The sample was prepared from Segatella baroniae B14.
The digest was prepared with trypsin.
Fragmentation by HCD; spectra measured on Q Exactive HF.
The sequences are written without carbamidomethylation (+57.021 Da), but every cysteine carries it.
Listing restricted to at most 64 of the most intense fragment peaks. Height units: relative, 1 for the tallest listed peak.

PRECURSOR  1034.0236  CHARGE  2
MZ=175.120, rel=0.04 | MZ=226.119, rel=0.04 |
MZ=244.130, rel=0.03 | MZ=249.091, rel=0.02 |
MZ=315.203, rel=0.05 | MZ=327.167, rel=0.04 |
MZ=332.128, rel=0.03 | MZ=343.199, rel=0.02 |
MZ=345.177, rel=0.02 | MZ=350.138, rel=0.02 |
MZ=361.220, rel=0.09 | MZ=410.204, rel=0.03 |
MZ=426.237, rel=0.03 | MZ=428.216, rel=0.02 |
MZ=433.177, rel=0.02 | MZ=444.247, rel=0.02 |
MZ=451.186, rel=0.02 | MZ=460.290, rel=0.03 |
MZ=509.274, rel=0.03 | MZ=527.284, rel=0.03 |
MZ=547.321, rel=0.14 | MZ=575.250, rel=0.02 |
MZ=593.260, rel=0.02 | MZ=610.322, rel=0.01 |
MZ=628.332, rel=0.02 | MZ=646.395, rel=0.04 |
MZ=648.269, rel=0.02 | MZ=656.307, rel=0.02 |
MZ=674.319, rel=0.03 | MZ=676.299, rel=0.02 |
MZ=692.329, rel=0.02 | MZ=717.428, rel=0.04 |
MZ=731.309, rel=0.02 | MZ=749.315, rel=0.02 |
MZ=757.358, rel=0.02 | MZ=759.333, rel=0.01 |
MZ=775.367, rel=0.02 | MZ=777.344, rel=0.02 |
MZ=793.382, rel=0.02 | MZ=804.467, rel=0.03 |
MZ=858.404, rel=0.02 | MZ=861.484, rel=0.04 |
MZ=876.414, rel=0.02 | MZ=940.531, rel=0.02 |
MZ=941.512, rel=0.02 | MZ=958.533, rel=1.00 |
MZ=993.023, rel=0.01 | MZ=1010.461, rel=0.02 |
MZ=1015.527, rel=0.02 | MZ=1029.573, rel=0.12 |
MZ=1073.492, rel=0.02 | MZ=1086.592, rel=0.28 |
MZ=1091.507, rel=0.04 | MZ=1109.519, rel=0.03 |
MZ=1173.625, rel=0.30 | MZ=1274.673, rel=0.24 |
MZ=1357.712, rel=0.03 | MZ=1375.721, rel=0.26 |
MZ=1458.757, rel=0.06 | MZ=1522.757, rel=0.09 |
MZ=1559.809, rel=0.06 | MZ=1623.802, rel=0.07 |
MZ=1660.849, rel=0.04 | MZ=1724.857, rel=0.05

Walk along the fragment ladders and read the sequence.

Precursor neutral mass is 2066.033 Da (m/z 1034.0236, charge state 2+).

y series, read from the C-terminus, starting from water plus a proton (19.018):
y1 175.120: +156.102 = R
y3 361.220: +186.100 = perhaps S + V (order unknown)
y4 460.290: +99.070 = V
y5 547.321: +87.031 = S
y6 646.395: +99.074 = V
y7 717.428: +71.033 = A
y8 804.467: +87.039 = S
y9 861.484: +57.017 = G
y10 958.533: +97.049 = P
y11 1029.573: +71.040 = A
y12 1086.592: +57.019 = G
y13 1173.625: +87.033 = S
y14 1274.673: +101.048 = T
y15 1375.721: +101.048 = T
y16 1522.757: +147.036 = M(+15.99)
y17 1623.802: +101.045 = T
y18 1724.857: +101.055 = T
Gap from the last y ion to MH+: 342.18 = perhaps R + W (order unknown)

b ions read from the N-terminal end; the starting point is a proton (1.007):
b? 244.130: +243.123 = perhaps D + K, or R + S (order unknown)
b? 343.199: +99.069 = V
b? 444.247: +101.048 = T
b? 692.329: +248.082 = perhaps M(+15.99) + T (order unknown)
b? 793.382: +101.053 = T
b? 1109.519: +316.137 = perhaps C(+57.02) + R (order unknown)

These singly charged ions give only part of the sequence: <243.123>VTTM(+15.99)TTSGAPGSAVSV<186.100>R.

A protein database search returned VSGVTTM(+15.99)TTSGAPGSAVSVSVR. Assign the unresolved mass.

243.123 Da is VSG, whose residues add up to 243.122.
186.100 Da is SV, whose residues add up to 186.100.
Calculated mass 2066.031 Da; observed 2066.033 Da.

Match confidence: 99%
Explained peaks: 175.120 = y1; 226.119 = b3-H2O; 244.130 = b3; 249.091 = int(TM(+15.99)); 315.203 = a4; 332.128 = int(TTM(+15.99)-H2O); 343.199 = b4; 345.177 = int(SGVT); 350.138 = int(TTM(+15.99)); 361.220 = y3; 426.237 = b5-H2O; 444.247 = b5; 451.186 = int(TTM(+15.99)T); 460.290 = y4; 527.284 = b6-H2O; 547.321 = y5; 628.332 = b7-CH4SO; 646.395 = y6; 674.319 = b7-H2O; 692.329 = b7; 717.428 = y7; 775.367 = b8-H2O; 793.382 = b8; 804.467 = y8; 861.484 = y9; 876.414 = b9-H2O; 940.531 = y10-H2O; 941.512 = y10-NH3; 958.533 = y10; 1029.573 = y11; 1086.592 = y12; 1091.507 = b12-H2O; 1109.519 = b12; 1173.625 = y13; 1274.673 = y14; 1357.712 = y15-H2O; 1375.721 = y15; 1458.757 = y16-CH4SO; 1522.757 = y16; 1559.809 = y17-CH4SO; 1623.802 = y17; 1660.849 = y18-CH4SO; 1724.857 = y18